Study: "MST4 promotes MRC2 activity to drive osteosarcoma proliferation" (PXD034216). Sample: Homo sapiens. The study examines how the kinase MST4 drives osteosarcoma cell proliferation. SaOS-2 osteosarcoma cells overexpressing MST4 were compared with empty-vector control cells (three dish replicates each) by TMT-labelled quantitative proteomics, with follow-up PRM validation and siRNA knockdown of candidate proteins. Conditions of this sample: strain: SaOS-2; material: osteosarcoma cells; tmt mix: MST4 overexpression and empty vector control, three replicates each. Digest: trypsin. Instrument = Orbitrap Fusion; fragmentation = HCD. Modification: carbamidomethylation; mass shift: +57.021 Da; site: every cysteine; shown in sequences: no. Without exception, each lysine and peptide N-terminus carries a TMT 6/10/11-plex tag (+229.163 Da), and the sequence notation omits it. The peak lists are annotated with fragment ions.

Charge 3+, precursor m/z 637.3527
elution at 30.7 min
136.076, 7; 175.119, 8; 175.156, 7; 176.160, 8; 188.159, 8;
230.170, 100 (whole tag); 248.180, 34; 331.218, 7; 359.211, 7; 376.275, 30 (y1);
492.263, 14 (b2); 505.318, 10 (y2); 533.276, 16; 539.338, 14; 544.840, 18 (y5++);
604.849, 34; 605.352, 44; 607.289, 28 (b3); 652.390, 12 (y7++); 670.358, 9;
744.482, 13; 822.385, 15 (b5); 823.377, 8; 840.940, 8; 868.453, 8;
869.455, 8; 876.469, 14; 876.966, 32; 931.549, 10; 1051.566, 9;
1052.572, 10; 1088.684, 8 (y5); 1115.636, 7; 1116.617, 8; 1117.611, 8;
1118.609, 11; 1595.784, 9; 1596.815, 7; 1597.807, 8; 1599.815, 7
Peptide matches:
  FDDTNPEKEK - 99%
Modified residues: only the fixed ones | Molecular formula: C76[13C]12H139N16[15N]3O27 | Monoisotopic mass: 1909.0401 Da | Protein: Bifunctional glutamate/proline--tRNA ligase (EPRS1, P07814) | Observed mass: 1909.036 Da